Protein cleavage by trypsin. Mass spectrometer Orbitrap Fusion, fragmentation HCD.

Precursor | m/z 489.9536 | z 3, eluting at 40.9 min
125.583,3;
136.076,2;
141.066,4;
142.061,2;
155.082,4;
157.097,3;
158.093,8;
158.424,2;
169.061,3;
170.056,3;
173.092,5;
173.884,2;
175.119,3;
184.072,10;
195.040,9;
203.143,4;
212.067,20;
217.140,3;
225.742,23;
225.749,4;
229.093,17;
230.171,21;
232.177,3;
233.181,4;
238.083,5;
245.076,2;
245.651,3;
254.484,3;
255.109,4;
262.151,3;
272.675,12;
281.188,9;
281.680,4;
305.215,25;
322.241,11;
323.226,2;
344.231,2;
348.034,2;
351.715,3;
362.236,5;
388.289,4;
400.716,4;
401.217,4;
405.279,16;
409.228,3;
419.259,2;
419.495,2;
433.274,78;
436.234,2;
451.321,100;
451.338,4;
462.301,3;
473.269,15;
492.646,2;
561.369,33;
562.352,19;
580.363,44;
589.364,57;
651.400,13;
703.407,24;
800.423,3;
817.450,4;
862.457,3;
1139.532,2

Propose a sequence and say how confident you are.
[+304.2071]-QGVNNAEK[+304.2071], near certain, 99%

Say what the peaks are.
[(451.321, "y_1"), (433.274, "b_1"), (589.364, "b_3"), (580.363, "y_2"), (561.369, "a_3"), (305.215, "cleaved tag"), (703.407, "b_4"), (562.352, "y_2-18"), (229.093, "int NN"), (405.279, "a_1"), (473.269, "b_2-17"), (651.400, "y_3"), (817.450, "b_5"), (281.680, "y_2-18^2+"), (800.423, "b_5-17"), (862.457, "y_5-17"), (462.301, "a_2"), (157.097, "int GV")]

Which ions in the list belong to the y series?
y1, y2 and y3.

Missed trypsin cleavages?
Zero missed sites.

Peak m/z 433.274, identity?
m/z 433.274 is labelled b_1, which refers to the first residue (Q), charge 1+.